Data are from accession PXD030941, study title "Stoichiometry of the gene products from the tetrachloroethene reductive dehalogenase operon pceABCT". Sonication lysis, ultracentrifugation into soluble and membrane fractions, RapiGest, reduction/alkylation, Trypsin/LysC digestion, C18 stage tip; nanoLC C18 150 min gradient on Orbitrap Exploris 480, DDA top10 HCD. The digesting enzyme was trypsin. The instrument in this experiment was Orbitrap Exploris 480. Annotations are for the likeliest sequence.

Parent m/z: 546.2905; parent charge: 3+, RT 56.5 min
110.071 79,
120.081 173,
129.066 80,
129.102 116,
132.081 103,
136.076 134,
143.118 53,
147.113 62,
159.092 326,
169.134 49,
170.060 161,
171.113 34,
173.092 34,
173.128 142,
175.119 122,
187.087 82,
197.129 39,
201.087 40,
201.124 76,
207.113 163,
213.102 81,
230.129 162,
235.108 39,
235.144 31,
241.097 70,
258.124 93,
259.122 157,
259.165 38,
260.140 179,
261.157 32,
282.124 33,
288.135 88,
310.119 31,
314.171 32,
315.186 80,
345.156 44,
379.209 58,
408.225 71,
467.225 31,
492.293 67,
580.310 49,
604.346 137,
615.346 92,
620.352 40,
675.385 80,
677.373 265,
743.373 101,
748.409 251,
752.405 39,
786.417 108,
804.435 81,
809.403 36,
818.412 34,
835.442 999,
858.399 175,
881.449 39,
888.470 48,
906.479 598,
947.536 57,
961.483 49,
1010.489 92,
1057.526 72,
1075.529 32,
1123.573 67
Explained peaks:
y1: 175.119
y5: 615.346
y6: 752.405
y7: 881.449
y8: 1010.489
y9: 1123.573
b2: 201.124
a2: 173.128
imm(H): 110.071
Proposed peptides:
1. TVAELIEEHPETLR (0.90)
Mods: none
Molecular formula: C71H117N19O25
Theoretical neutral mass: 1635.8468 Da
Precursor error: +1.8 ppm
Matched intensity: 11%
Measured neutral mass: 1635.850 Da